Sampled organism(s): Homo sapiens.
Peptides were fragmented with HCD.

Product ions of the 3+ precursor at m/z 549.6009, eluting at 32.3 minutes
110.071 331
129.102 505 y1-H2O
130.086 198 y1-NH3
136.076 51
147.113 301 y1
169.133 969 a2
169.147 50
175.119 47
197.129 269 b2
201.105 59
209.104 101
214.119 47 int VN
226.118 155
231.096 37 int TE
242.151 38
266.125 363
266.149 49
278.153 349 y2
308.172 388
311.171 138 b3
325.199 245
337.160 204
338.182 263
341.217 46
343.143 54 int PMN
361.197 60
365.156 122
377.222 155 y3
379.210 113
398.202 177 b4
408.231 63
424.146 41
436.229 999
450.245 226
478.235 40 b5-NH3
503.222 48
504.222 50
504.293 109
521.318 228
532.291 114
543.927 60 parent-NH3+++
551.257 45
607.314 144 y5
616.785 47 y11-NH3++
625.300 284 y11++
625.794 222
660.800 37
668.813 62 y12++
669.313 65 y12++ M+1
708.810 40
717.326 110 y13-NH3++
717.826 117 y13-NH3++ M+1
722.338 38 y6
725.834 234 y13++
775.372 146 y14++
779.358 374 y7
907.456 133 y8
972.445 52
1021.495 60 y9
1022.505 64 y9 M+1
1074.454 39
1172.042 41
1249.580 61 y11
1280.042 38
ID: PVNSPMNKGDTEVMK, probability 0.99
PTMs: none
Precursor mass error: +0.3 ppm
Cleavages seen: 12 of 14
Source protein: Chromogranin-A (CHGA, P10645)
Protein positions: 20-34
Organism: Homo sapiens
Measured neutral mass: 1645.781 Da